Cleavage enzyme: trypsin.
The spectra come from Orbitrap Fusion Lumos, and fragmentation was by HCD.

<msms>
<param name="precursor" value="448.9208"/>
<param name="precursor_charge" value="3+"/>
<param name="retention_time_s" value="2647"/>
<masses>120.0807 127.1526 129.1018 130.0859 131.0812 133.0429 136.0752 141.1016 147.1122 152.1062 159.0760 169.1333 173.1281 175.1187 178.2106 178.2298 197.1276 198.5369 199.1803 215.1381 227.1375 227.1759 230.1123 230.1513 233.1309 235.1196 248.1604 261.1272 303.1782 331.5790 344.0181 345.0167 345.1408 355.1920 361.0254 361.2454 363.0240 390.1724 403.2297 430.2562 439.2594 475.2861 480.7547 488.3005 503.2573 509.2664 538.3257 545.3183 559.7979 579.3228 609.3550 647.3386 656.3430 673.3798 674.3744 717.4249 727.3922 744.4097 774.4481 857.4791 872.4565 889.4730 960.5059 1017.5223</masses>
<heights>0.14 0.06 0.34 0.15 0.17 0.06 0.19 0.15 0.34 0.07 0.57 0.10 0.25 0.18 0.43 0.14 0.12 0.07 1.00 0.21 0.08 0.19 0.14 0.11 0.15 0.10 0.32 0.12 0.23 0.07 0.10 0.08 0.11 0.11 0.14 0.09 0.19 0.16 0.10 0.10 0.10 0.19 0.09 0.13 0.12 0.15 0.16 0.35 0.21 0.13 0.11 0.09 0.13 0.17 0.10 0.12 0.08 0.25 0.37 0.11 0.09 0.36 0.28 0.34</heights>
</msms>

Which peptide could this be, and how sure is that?
ILTGADGK[+114.0429]NLTK
Match probability: 0.99

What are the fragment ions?
y1-18	129.1018
y1-17	130.0859
y1	147.1122
a2	199.1803
b2	227.1759
int. TGA	230.1123
y2-18	230.1513
y2	248.1604
int. TGAD	345.1408
y3	361.2454
y4	475.2861
y8^2	480.7547
y9^2	509.2664
y10^2	559.7979
y5	717.4249
y6	774.4481
y7-17	872.4565
y7	889.4730
y8	960.5059
y9	1017.5223

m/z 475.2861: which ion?
The annotation at m/z 475.2861 is y4, which stands for the last 4 residues (NLTK), charge 1+.

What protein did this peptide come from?
Kinetochore protein Nuf2 (NUF2, Q9BZD4), residues 22 to 33.

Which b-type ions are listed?
b2.